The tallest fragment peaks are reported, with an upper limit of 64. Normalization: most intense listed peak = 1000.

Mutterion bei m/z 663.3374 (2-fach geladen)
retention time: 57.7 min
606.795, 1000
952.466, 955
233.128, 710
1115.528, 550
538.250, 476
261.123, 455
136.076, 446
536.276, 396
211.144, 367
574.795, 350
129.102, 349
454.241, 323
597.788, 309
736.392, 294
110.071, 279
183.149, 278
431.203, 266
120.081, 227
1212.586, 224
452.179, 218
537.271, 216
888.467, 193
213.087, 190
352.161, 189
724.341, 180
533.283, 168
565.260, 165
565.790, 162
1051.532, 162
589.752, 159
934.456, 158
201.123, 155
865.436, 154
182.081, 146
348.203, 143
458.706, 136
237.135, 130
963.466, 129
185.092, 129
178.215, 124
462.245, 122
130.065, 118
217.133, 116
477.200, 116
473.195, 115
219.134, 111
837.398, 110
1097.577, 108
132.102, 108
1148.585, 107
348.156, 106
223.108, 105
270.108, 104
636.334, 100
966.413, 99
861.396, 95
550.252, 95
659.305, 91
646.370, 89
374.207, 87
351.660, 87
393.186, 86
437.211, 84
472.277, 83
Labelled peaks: 132.102 is y1+, 536.276 is y4+, 736.392 is y6+, 865.436 is y7+, 952.466 is y8+, 1115.528 is y9+, 1212.586 is y10+, 606.795 is y10++, 211.144 is b2+, 374.207 is b3+, 597.788 is b10++, 472.277 is y4-CH4SO+, 888.467 is y8-CH4SO+, 934.456 is y8-H2O+, 1051.532 is y9-CH4SO+, 1148.585 is y10-CH4SO+, 574.795 is y10-CH4SO++, 659.305 is b6-H2O+, 183.149 is a2+, 348.156 is PYS internal, 477.200 is PYSE internal, 136.076 is Imm-Y
Best hit: IPYSESIKEM[Oxidation]L [99%]
Mods: oxidation on M10; Chemical formula: C59H96N12O20S; Calculated monoisotopic mass: 1324.6585 Da; Precursor error: +1.4 ppm; Explained intensity: 46%; Species: Homo sapiens; Neutral mass: 1324.660 Da

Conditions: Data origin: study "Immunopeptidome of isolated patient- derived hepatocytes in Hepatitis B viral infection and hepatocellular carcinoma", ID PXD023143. The material is from Homo sapiens. Experimental condition: extract: HLA-I bound peptides (immunoprecipitation). No protease was used to prepare these peptides. Mass spectrometer Orbitrap Fusion Lumos, fragmentation HCD.